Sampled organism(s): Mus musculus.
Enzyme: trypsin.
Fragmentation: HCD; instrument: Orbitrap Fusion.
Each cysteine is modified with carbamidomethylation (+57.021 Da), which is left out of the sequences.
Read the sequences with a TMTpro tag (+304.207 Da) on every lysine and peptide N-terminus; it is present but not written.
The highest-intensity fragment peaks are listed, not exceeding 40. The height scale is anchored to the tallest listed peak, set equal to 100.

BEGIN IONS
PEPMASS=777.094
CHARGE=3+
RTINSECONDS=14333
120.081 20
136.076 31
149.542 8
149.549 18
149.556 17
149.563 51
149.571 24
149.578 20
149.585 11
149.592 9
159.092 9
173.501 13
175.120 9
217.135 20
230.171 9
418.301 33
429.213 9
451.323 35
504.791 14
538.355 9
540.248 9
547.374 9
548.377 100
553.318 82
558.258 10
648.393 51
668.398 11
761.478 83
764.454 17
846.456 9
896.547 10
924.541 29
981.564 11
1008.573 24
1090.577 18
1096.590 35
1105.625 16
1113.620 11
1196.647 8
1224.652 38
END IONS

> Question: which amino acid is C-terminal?
K, lysine.

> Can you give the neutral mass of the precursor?
Applying (m/z − 1.00728) × 3 yields 2328.260 Da.

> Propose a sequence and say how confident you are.
LTELYGDQPPFSEPK (almost certain)

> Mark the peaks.
548.377: y2
761.478: b4
553.318: y7 2+
648.393: b3
1224.652: b8
451.323: y1
1096.590: b7
418.301: b1
136.076: immonium Y
924.541: b5
1008.573: y6
120.081: immonium F
764.454: y4
1105.625: y7
504.791: y6 2+
981.564: b6
896.547: a5
558.258: internal PPFSE
429.213: internal PPFS

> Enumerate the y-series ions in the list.
y1, y2, y4, y6 and y7.